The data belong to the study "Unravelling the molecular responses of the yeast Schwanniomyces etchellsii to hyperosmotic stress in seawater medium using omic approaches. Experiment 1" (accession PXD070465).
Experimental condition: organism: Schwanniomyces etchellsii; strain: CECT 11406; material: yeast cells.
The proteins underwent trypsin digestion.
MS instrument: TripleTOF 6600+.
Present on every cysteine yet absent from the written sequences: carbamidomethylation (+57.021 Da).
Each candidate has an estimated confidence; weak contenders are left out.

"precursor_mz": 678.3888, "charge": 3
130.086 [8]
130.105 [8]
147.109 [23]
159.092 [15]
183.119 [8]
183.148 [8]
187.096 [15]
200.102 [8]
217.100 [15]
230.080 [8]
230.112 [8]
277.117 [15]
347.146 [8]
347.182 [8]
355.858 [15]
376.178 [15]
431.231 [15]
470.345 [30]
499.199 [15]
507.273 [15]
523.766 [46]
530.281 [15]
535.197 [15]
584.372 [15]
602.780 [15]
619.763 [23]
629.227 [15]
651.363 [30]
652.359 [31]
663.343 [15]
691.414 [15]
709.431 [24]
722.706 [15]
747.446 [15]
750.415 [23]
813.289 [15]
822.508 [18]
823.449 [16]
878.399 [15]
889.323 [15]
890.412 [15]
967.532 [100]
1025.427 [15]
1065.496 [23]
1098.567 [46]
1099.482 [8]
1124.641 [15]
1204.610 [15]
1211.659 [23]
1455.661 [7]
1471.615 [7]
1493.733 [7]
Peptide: AAGVTVPIILMGYYNPILK (highly likely, 90%)
Calculated mass: 2032.1431 Da
Precursor error: +0.7 ppm
Explained intensity: 29%
Peak identities: [(584.372, "y5"), (747.446, "y6"), (967.532, "y8"), (1098.567, "y9"), (1211.659, "y10"), (200.102, "b3"), (709.431, "b8"), (822.508, "b9"), (130.086, "y1-17"), (691.414, "b8-18")]